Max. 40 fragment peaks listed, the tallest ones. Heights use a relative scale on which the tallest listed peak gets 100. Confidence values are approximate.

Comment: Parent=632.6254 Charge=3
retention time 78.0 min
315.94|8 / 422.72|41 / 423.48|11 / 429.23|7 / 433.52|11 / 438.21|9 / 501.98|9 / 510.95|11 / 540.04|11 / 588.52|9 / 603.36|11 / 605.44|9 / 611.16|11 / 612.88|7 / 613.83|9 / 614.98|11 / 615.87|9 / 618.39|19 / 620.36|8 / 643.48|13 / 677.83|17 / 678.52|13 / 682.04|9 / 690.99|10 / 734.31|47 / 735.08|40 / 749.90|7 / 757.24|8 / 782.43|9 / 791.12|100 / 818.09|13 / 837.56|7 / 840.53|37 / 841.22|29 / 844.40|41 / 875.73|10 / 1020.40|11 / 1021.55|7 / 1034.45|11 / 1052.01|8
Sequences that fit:
  DTVLLEFYAPWC[+71.0371]GHC[+71.0371] (fairly high)
From protein: Protein disulfide-isomerase A4 (PDIA4, P13667)
Measured neutral mass: 1894.854 Da
Fragment assignments: 844.40 y6 | 422.72 y6^2 | 540.04 y8^2 | 677.83 y10^2 | 734.31 y11^2 | 791.12 y12^2 | 840.53 y13^2 | 315.94 b3 | 429.23 b4 | 1034.45 b9-H2O

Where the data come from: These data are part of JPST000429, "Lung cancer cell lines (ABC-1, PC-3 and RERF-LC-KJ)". Species of origin: Homo sapiens. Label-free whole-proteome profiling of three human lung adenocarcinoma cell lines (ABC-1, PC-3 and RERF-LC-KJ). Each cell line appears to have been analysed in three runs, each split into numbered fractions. The sample: strain: ABC-1; material: cells; health: lung adenocarcinoma. The enzyme used for digestion was trypsin. For these measurements the instrument was LTQ Orbitrap and fragmentation was done by CID. Fragment tolerance: 0.5 m/z.